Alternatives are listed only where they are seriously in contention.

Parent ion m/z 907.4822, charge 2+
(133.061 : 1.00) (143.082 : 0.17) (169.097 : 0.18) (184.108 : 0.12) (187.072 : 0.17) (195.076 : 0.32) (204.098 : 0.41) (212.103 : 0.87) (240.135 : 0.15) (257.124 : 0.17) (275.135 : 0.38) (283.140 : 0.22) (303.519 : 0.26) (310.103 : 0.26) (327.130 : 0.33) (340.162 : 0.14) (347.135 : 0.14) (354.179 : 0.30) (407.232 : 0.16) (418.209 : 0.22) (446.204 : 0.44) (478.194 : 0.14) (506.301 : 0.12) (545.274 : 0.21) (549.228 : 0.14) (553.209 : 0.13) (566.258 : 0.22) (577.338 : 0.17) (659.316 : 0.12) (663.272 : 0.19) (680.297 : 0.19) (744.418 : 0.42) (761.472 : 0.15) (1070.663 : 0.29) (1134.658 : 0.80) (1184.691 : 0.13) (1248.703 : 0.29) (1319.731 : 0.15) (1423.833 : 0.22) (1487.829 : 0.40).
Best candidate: NPDPAANPYLALAVM[+15.9949]LK
Probability: 99%
Other possibilities: none
Calculated mass: 1812.9444 Da; Mass error: +3.0 ppm; Bonds covered: 8 of 16; Protein: Glutamine synthetase (glnA, A0ABT6TFL8); Neutral mass: 1812.950 Da; Stretches of unproven order: N1-P2, P4-A5, P8-L12, M15-K17
Assignments: 143.08: AA internal; 169.10: PA internal; 184.11: a2; 195.08: b2-NH3; 212.10: b2; 240.14: PAA internal; 257.12: AAN internal; 283.14: ANP internal; 310.10: b3-NH3; 327.13: b3; 354.18: PAAN internal; 407.23: y3; 446.20: ANPY internal; 478.19: b5-NH3; 506.30: y4; 549.23: b6-NH3; 566.26: b6; 577.34: y5; 663.27: b7-NH3; 680.30: b7; 744.42: y14 2+; 1070.66: y10-CH4SO; 1134.66: y10; 1248.70: y11; 1319.73: y12; 1423.83: y14-CH4SO; 1487.83: y14

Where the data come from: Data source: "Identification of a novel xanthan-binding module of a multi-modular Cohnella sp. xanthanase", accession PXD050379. Organism: Cohnella sp. Sample details: strain: 56 VKM B-36720; genome: JAZDQE000000000; material: culture supernatant (secretome); extract: in-gel tryptic digest. The protein sample was treated with trypsin for digestion. Measured on Q Exactive HF (HCD).